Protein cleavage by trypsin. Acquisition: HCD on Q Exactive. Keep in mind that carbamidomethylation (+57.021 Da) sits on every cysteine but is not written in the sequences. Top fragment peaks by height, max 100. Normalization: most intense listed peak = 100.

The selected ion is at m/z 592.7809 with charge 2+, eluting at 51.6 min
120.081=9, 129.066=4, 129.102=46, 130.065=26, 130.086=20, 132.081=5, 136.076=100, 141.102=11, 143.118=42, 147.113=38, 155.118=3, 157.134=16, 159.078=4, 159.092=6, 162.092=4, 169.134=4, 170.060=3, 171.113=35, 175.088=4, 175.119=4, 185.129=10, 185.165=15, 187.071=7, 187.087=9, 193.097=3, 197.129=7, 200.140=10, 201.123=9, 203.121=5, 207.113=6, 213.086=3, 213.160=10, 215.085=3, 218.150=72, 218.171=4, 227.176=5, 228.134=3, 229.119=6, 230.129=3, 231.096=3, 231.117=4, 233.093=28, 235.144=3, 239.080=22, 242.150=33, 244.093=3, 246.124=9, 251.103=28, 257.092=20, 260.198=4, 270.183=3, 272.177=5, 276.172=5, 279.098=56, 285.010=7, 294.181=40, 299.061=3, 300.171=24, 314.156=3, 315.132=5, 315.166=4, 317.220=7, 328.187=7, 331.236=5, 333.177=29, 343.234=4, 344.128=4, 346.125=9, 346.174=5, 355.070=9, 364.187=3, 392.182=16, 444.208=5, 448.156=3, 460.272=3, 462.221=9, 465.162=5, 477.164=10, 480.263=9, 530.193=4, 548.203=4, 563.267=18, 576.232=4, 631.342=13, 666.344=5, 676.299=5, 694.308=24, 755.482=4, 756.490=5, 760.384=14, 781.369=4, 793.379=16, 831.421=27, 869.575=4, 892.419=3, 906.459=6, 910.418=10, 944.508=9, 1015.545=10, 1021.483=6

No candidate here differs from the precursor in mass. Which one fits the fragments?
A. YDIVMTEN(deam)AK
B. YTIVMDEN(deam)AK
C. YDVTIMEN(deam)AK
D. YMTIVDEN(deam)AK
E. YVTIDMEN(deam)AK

Select A (YDIVMTEN(deam)AK). For the b and y ions, the match counts are 11 for A, 5 for B, 7 for C, 5 for D and 6 for E.

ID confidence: 99%
Peak identities:
imm Y: 136.076
y2: 218.150
b2: 279.098
y1-H2O: 129.102
y1: 147.113
y3: 333.177
a2: 251.103
y6: 694.308
y1-NH3: 130.086
y5: 563.267
y7: 793.379
b3: 392.182
y2-H2O: 200.140
int(MTEN(deam)): 477.164
y4: 462.221
y2-NH3: 201.123
int(TEN(deam)): 346.125
int(DIV): 328.187
y8: 906.459
y9: 1021.483
y4-H2O: 444.208
y6-H2O: 676.299
y3-H2O: 315.166
a3: 364.187